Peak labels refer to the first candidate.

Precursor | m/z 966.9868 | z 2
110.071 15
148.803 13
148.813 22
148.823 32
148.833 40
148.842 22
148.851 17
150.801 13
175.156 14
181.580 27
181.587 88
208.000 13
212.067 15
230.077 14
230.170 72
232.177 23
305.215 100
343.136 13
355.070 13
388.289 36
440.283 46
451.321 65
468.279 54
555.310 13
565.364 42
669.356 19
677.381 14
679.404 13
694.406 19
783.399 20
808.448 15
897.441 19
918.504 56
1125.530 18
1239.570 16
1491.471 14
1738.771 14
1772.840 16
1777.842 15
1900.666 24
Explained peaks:
m/z 305.215: tag ion
m/z 343.136: int(NNN)
m/z 440.283: a1
m/z 451.321: y1
m/z 468.279: b1
m/z 555.310: b2
m/z 565.364: y2
m/z 669.356: b3
m/z 677.381: y3-NH3
m/z 694.406: y3
m/z 783.399: b4
m/z 808.448: y4
m/z 897.441: b5
m/z 1125.530: b7
m/z 1239.570: b8
Rank 1: [+304.2071]-YSNNNNNNENK[+304.2071], 99%
Molecular formula: C67[13C]14H127N21[15N]4O29
Monoisotopic mass: 1931.9583 Da
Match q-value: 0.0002
Source protein: PHAX domain-containing protein, putative (PF3D7_1021900, Q8IJI4)
Protein positions: 1880-1890
Organism: Plasmodium falciparum
Observed mass: 1931.959 Da
Residues whose order the peaks leave open: none

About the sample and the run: The sample was obtained from Plasmodium falciparum 3D7. Sample details: strain: 3D7; material: schizonts; treatment: compound 2 for 2 h then washout for 15 min; extract: phosphopeptides (SMOAC TiO2 and Fe-NTA), high pH reversed-phase fraction; tmt mix: PKG-GFP control, pkg T695A and pkg T695E lines (rapamycin treated), 3 biological x 2 technical replicates; fraction: 4. Proteolytic enzyme: trypsin. The instrument was Orbitrap Eclipse, and the fragmentation method was HCD.